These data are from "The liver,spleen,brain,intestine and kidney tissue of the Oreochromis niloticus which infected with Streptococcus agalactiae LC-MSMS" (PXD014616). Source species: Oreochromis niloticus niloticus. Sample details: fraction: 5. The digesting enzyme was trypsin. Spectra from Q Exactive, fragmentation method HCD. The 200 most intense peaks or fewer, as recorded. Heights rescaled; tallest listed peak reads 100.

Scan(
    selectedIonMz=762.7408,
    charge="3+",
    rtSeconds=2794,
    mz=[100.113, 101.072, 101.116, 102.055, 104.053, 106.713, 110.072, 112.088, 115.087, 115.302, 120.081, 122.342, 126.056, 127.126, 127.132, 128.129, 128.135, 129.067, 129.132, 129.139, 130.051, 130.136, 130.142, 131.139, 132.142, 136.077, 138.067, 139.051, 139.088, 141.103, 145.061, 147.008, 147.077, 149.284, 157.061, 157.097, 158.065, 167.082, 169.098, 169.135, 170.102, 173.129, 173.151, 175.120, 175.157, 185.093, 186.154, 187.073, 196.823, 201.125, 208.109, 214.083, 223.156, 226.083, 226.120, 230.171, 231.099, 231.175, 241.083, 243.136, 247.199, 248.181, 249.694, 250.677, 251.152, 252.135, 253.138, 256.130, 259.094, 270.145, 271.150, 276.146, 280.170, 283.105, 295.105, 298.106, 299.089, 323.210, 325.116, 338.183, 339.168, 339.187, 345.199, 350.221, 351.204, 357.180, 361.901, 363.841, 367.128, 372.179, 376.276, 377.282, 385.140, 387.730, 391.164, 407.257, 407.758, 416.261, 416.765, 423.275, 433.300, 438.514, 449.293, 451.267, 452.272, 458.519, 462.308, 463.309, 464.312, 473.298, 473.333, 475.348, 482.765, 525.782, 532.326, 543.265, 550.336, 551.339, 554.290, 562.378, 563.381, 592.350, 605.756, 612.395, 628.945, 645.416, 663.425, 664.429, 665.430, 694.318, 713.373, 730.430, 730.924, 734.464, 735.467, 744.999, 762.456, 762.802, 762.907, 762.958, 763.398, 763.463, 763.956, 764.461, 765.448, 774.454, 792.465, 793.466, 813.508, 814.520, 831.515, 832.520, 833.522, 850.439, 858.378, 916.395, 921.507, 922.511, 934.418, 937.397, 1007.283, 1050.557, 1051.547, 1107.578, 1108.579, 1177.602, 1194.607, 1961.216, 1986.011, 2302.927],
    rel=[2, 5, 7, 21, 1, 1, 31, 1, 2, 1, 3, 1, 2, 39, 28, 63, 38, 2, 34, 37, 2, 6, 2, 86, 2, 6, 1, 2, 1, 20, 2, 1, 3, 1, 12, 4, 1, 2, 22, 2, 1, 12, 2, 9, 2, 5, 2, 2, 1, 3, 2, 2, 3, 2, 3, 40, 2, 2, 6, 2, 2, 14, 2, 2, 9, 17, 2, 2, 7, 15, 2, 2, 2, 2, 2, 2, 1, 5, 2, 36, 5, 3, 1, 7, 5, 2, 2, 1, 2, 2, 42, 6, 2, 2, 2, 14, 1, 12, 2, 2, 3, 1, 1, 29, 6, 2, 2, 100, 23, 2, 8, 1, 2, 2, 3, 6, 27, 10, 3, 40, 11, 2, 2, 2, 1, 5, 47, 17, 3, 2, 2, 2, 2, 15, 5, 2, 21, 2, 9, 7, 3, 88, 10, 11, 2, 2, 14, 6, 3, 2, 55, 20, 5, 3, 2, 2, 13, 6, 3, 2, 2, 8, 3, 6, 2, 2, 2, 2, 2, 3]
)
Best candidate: TVHLVLEEEGSSSSPATVSK(+229.16)
P(correct): 99%
Chemical formula: C95[13C]4H165N24[15N]O36 | Monoisotopic mass: 2285.1954 Da | Precursor error: +2.3 ppm | Matched intensity: 77% | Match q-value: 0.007 | Precursor neutral mass: 2285.201 Da | Residues the ladder does not order: T1-V2, A16-T17
Peak assignments: 463.309 is y2; 131.139 is tag reporter; 128.129 is tag reporter; 831.515 is y6; 663.425 is b6; 376.276 is y1; 230.171 is whole tag; 562.378 is y3; 127.126 is tag reporter; 128.135 is tag reporter; 129.139 is tag reporter; 338.183 is b3; 129.132 is tag reporter; 110.072 is imm. H; 451.267 is b4; 127.132 is tag reporter; 550.336 is b5; 464.312 is y2+i; 169.098 is internal PA; 102.055 is imm. E; 832.520 is y6+i; 141.103 is internal PA-CO; 664.429 is b6+i; 252.135 is internal PAT-H2O; 270.145 is internal PAT; 734.464 is y5; 792.465 is b7; 407.257 is y6-H2O²⁺; 921.507 is b8; 173.129 is a2; 416.261 is y6²⁺; 563.381 is y3+i; 551.339 is b5+i; 251.152 is internal HL; 1050.557 is b9; 350.221 is internal VHL; 259.094 is internal EE; 241.083 is internal EE-H2O; 922.511 is b8+i; 1107.578 is b10; 452.272 is b4+i; 377.282 is y1+i; 130.136 is tag reporter; 793.466 is b7+i; 645.416 is b6-H2O; 735.467 is y5+i; 833.522 is y6+2i; 185.093 is internal SP; 323.210 is b6-H2O²⁺; 157.097 is internal SP-CO; 339.187 is b3+i; 201.125 is b2; 813.508 is y6-H2O; 554.290 is b10²⁺; 665.430 is b6+2i; 223.156 is y2-H2O²⁺; 532.326 is b5-H2O; 132.142 is tag reporter+i; 231.099 is internal EE-CO; 145.061 is internal GS; 271.150 is internal PAT+i; 423.275 is a4; 1194.607 is b11; 187.073 is internal EG; 130.142 is tag reporter; 774.454 is b7-H2O; 1108.579 is b10+i; 256.130 is internal SPA; 253.138 is internal PAT-H2O+i; 372.179 is internal LEE; 357.180 is internal SPAT; 231.175 is whole tag+i; 416.765 is y6²⁺+i; 525.782 is b9²⁺; 243.136 is internal LE; 167.082 is internal SP-H2O; 387.730 is b7-H2O²⁺; 407.758 is y6-H2O²⁺+i; 170.102 is internal PA+i